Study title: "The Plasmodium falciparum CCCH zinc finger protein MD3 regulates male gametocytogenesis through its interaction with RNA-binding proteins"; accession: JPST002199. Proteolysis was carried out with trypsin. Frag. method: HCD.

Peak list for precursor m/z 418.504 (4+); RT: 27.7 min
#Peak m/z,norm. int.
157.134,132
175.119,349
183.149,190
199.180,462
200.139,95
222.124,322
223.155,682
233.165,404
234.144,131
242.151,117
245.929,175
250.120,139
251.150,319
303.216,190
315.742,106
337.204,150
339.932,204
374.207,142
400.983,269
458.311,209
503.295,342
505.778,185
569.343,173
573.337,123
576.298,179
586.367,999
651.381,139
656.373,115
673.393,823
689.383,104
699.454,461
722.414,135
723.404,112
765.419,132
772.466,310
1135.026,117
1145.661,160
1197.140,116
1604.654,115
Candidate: IINGKPLYVGLAEKR
Confidence: 0.90
Not ruled out: none
Theoretical neutral mass: 1669.9879 Da
Intensity explained: 34%
Backbone bonds with an ion: 6 of 14
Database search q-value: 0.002
Measured neutral mass: 1669.987 Da
Fragment annotation: y1 175.119; a2 199.180; int. GLA 242.151; y2 303.216; y6 2+ 337.204; int. PLY 374.207; y4 503.295; y10 2+ 573.337; y6-NH3 656.373; y6 673.393; y7 772.466; y10 1145.661